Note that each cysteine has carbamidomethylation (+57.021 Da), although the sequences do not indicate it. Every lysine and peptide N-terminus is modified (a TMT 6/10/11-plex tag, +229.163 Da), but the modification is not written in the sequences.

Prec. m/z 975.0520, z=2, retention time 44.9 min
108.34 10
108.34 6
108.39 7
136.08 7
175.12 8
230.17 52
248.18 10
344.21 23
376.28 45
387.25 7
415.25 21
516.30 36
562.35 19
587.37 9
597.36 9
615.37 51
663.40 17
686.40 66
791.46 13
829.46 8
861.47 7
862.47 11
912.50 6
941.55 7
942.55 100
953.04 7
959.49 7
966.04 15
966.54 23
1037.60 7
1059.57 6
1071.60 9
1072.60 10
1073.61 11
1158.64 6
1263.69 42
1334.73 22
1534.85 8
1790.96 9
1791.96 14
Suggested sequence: NATVAPEFVQTWK
ID confidence: 99%
Close rivals: -
Chemical formula: C85[13C]8H143N19[15N]2O24 | Monoisotopic mass: 1948.0824 Da | Matched intensity: 67% | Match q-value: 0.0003 | Measured neutral mass: 1948.089 Da | Order taken from the database: P6-E7
Labelled peaks:
mz,ion
230.17,whole tag
344.21,b1
376.28,y1
387.25,a2
415.25,b2
516.30,b3
562.35,y2
587.37,a4
597.36,b4-H2O
615.37,b4
663.40,y3
686.40,b5
791.46,y4
912.50,b7
966.04,p-H2O^2+
966.54,p-NH3^2+
1037.60,y6
1059.57,b8
1158.64,b9
1263.69,y8
1334.73,y9
1534.85,y11

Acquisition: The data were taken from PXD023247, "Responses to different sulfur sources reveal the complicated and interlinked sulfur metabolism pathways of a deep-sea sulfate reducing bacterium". Derived from Oceanidesulfovibrio marinus. Recorded for this sample: run type: fraction series; strain: CS1; material: cells. Digestion enzyme: trypsin. MS/MS on Q Exactive Plus, fragmentation by HCD.